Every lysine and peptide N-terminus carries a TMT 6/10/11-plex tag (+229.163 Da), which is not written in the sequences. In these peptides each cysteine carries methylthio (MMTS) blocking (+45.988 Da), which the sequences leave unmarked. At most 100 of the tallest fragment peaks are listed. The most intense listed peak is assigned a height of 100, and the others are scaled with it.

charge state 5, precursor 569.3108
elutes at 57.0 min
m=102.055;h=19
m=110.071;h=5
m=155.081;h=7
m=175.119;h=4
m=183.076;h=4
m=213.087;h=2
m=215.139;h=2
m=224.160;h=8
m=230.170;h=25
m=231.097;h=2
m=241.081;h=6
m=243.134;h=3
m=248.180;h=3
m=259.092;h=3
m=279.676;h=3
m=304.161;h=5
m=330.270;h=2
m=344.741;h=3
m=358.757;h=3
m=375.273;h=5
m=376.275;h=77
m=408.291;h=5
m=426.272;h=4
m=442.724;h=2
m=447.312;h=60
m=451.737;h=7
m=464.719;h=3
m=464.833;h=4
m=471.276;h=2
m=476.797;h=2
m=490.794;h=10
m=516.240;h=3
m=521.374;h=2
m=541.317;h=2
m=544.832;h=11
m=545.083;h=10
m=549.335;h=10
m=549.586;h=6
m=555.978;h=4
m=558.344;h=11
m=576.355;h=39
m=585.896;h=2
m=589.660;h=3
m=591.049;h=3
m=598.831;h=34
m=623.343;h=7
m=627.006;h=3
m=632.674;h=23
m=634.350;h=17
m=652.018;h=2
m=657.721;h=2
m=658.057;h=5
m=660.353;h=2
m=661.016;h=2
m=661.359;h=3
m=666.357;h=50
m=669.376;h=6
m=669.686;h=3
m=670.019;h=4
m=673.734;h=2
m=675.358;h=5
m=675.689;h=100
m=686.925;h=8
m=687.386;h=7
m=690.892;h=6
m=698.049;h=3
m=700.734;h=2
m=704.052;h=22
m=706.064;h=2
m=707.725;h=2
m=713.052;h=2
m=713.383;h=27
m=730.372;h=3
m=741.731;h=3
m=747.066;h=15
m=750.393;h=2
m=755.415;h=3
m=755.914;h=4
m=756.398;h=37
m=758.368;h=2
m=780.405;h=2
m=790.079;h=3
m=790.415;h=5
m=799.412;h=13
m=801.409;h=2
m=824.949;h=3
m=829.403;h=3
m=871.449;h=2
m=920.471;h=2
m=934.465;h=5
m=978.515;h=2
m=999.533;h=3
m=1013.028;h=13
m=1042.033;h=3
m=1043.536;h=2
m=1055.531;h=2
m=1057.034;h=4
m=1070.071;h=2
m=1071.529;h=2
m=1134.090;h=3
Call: TKYETDAIQ[Deamidated]RTEELEEAK
Match confidence: high, 95%
Elemental formula: C115[13C]12H207N26[15N]3O43
Theoretical neutral mass: 2841.5216 Da
Precursor mass error: -1.4 ppm
Share of listed intensity explained: 65%
Bonds covered: 16 of 17
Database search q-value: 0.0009
Observed mass: 2841.518 Da
Residues whose order the peaks leave open: T1-K2
Annotation: 102.055 [immonium E], 213.087 [int ET-H2O], 215.139 [int IQ[Deamidated]-CO], 224.160 [y2^2+], 230.170 [cleaved tag], 231.097 [int ET], 241.081 [int EE-H2O], 243.134 [int IQ[Deamidated]], 259.092 [int EE], 279.676 [y3-H2O^2+], 344.741 [b2^2+], 376.275 [y1], 426.272 [b3^2+], 447.312 [y2], 490.794 [b4^2+], 516.240 [int Q[Deamidated]RTE], 541.317 [b5^2+], 555.978 [b10^3+], 558.344 [y3-H2O], 576.355 [y3], 589.660 [b11^3+], 598.831 [b6^2+], 632.674 [b12^3+], 634.350 [b7^2+], 675.689 [b13^3+], 687.386 [y4-H2O], 690.892 [b8^2+], 713.383 [b14^3+], 755.415 [b9^2+], 755.914 [b9^2+ isotope], 756.398 [b15^3+], 799.412 [b16^3+], 824.949 [b10-NH3^2+], 1013.028 [b13^2+], 1134.090 [b15^2+]

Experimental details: Material from Mus musculus was analysed. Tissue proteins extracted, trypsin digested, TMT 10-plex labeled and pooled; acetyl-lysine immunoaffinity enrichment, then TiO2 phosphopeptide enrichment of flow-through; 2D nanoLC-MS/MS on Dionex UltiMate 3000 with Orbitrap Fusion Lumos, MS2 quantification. Proteins were proteolysed with trypsin. For these measurements the instrument was Orbitrap Fusion Lumos.